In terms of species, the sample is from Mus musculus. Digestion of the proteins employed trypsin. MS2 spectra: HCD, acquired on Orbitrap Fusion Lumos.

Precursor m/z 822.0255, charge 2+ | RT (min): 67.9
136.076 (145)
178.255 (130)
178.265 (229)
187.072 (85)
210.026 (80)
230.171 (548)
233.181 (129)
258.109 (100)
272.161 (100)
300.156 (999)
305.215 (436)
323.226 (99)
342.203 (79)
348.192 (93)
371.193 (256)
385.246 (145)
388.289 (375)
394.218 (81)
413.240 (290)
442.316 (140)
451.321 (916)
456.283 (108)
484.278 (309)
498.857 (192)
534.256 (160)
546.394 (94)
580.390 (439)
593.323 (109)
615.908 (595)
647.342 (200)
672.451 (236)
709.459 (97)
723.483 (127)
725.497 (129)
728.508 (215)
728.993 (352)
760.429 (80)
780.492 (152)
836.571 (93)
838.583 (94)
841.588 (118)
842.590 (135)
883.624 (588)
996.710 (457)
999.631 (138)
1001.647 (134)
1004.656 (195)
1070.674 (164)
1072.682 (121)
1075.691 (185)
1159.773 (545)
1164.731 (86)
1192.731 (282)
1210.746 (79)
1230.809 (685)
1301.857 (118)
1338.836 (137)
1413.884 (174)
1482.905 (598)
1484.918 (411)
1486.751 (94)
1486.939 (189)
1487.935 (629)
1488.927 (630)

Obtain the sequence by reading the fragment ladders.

Since the precursor at m/z 822.0255 has charge 2+, its neutral mass is 1642.036 Da.

y-ion series, C-terminus onward, starting at 19.018 (water plus a proton):
y1 451.321: +432.303 = K(+304.21)
y2 883.624: +432.303 = K(+304.21)
y3 996.710: +113.086 = L/I
y4 1159.773: +163.063 = Y
y5 1230.809: +71.036 = A
From the end of the y ladder to the whole peptide (MH+): 412.23 = an unread stretch

Stepping through the b ions from the N-terminus, beginning from a proton (1.007):
b 187.072: +186.065 = tentatively W, or A + D, or E + G, order unknown
b 300.156: +113.084 = L/I
b 413.240: +113.084 = L/I
b 484.278: +71.038 = A
b 647.342: +163.064 = Y
b 760.429: +113.087 = L/I
b 1192.731: +432.302 = K(+304.21)
From the final b ion to the whole peptide (MH+ minus water): 432.30 = K(+304.21)

Together the steps give [186.065 Da]LLAYLK(+304.21)K(+304.21), with each open stretch written as its mass. L is written for L/I.

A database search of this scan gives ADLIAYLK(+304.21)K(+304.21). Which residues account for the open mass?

186.065 Da is AD, whose residues add up to 186.064.
Calculated mass 1642.031 Da; observed 1642.036 Da.

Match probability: 99%
Identified fragments: [(300.16, "b(3)"), (451.32, "y(1)"), (1230.81, "y(5)"), (615.91, "y(5) 2+"), (883.62, "y(2)"), (1159.77, "y(4)"), (996.71, "y(3)"), (580.39, "y(4) 2+"), (305.22, "tag ion"), (728.99, "y(7) 2+"), (484.28, "b(5)"), (413.24, "b(4)"), (1192.73, "b(8)"), (672.45, "y(6) 2+"), (647.34, "b(6)"), (780.49, "internal-AYLK(+304.21)"), (385.25, "a(4)"), (136.08, "Y immonium"), (456.28, "a(5)"), (272.16, "a(3)"), (709.46, "internal-YLK(+304.21)"), (546.39, "internal-LK(+304.21)"), (348.19, "internal-IAY"), (1164.73, "a(8)"), (187.07, "b(2)"), (760.43, "b(7)"), (342.20, "internal-DLI")]